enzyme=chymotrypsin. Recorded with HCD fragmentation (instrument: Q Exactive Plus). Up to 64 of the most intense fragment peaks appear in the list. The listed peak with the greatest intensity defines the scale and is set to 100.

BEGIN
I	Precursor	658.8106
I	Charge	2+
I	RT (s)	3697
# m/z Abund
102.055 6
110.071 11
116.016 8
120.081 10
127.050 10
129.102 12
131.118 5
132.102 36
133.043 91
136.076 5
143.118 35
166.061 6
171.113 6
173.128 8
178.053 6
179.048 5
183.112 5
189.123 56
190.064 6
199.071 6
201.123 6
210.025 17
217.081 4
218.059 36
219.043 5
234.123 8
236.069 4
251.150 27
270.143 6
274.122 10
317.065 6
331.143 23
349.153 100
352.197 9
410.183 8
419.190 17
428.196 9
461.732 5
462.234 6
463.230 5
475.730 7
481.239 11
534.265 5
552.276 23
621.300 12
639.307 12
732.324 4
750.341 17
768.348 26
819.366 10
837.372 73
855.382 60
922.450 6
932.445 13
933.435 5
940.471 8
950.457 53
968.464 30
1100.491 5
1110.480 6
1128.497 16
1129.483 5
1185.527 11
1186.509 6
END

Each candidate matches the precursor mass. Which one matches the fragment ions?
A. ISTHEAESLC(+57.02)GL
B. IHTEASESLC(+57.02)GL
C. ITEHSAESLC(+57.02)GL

Answer: B
Matching b and y ions: 12 for A, 15 for B and 12 for C.

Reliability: 0.99
Peak identities:
- 102.055: imm. E
- 110.071: imm. H
- 132.102: y1
- 133.043: imm. C(cam)
- 171.113: y2-H2O
- 173.128: internal SL-CO
- 183.112: internal SL-H2O
- 189.123: y2
- 190.064: internal C(+57.02)G-CO
- 199.071: internal SE-H2O
- 201.123: internal SL
- 217.081: internal SE
- 218.059: internal C(+57.02)G
- 251.150: b2
- 274.122: internal LC(+57.02)
- 331.143: y3-H2O
- 349.153: y3
- 352.197: b3
- 419.190: b8-H2O^2+
- 428.196: b8^2+
- 462.234: y4
- 463.230: b4-H2O
- 475.730: b9-H2O^2+
- 481.239: b4
- 534.265: b5-H2O
- 552.276: b5
- 621.300: b6-H2O
- 639.307: b6
- 750.341: b7-H2O
- 768.348: b7
- 837.372: b8-H2O
- 855.382: b8
- 940.471: a9
- 950.457: b9-H2O
- 968.464: b9
- 1110.480: b10-H2O
- 1128.497: b10
- 1185.527: b11